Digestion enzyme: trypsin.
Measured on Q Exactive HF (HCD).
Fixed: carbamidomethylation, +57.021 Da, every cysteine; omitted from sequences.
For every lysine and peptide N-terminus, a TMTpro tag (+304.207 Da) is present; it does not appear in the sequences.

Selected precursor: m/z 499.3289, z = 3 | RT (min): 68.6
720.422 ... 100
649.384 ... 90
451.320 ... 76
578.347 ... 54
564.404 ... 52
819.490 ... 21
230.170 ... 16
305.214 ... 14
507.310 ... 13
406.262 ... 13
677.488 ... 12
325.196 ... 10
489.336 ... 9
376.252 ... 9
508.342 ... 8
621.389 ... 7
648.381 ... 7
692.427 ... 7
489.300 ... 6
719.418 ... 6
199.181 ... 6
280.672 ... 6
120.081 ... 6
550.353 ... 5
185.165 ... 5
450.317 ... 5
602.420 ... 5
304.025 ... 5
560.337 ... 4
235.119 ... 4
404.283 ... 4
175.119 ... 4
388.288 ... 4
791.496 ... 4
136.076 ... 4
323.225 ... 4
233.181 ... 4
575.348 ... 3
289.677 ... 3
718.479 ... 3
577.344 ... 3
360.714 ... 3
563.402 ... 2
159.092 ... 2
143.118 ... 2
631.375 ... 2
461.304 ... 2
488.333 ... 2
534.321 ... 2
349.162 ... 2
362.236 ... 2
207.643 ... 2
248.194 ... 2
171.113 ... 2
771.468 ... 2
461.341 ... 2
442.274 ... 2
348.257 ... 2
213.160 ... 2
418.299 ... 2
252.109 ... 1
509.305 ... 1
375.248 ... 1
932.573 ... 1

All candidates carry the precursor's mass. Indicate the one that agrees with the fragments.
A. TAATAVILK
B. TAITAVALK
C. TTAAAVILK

Choice C (TTAAAVILK). b and y ions matched: 8 for A, 4 for B and 10 for C.

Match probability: 0.99
Peak labels: 143.118 = int AV-CO, 171.113 = int AV, 185.165 = int VI-CO, 213.160 = int VI, 305.214 = intact tag, 406.262 = b1, 451.320 = y1, 489.300 = b2-H2O, 507.310 = b2, 550.353 = a3, 560.337 = b3-H2O, 564.404 = y2, 578.347 = b3, 621.389 = a4, 631.375 = b4-H2O, 649.384 = b4, 677.488 = y3, 692.427 = a5, 720.422 = b5, 791.496 = a6, 819.490 = b6, 932.573 = b7